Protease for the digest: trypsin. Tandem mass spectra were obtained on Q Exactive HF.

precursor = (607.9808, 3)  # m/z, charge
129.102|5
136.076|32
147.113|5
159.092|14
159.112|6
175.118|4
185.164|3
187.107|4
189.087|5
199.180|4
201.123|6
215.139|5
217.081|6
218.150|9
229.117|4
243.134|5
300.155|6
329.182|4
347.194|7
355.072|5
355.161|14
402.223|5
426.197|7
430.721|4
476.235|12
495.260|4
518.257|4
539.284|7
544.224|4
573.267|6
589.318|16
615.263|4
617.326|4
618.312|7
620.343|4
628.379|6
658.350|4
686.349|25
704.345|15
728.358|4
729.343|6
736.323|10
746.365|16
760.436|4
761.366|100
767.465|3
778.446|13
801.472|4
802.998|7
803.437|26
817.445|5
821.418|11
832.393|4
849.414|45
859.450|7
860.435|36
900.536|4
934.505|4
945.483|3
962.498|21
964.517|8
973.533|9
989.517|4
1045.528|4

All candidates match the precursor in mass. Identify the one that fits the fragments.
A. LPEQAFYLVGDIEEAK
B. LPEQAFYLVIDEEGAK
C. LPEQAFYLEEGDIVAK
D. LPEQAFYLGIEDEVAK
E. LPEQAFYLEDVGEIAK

Option A, LPEQAFYLVGDIEEAK. Looking at matched b and y ions, we get 13 for A, 10 for B, 10 for C, 10 for D and 9 for E.

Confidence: near certain
Peak annotations: y1-H2O = 129.102 | imm Y = 136.076 | y1 = 147.113 | y2-NH3 = 201.123 | IE-CO internal = 215.139 | y2 = 218.150 | DI internal = 229.117 | IE internal = 243.134 | y3-H2O = 329.182 | y3 = 347.194 | PEQ internal = 355.161 | PEQA internal = 426.197 | y8^2 = 430.721 | y4 = 476.235 | AFYL internal = 495.260 | b5 = 539.284 | PEQAF internal = 573.267 | y5 = 589.318 | b6 = 686.349 | y6 = 704.345 | y7 = 761.366 | a7 = 821.418 | b7-NH3 = 832.393 | b7 = 849.414 | y8 = 860.435 | a8 = 934.505 | b8 = 962.498